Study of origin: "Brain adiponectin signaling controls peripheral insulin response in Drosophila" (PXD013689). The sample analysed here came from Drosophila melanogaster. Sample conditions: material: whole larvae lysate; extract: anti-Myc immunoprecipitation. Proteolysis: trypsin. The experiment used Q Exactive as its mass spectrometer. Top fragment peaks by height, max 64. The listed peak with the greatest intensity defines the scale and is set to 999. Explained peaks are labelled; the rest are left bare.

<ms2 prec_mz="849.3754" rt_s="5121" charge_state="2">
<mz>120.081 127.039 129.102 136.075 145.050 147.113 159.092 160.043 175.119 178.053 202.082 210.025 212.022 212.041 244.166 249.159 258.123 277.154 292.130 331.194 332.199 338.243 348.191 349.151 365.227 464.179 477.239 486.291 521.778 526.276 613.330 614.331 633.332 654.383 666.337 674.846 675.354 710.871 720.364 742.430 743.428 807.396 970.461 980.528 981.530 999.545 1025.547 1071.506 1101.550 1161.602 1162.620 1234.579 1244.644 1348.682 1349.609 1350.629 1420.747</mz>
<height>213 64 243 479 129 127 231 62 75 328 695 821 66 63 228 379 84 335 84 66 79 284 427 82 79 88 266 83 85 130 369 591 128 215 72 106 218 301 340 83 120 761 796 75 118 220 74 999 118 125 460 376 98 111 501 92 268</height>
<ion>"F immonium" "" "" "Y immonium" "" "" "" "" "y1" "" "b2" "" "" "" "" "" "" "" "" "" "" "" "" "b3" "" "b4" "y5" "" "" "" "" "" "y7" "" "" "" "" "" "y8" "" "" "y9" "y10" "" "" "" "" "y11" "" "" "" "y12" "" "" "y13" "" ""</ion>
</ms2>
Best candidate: SNFDYTYSSGVGSGTR
How sure: 0.99
Modified residues: none
Formula: C72H104N20O28
Calculated monoisotopic mass: 1696.7329 Da
Mass error: +2.0 ppm
Share of listed intensity explained: 41%
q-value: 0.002
Protein match: Larval serum protein 1 gamma chain (Lsp1gamma, P11997)
Location: 699-714
Protein's organism: Drosophila melanogaster
Measured neutral mass: 1696.736 Da
Cleavage: one end was not made by the enzyme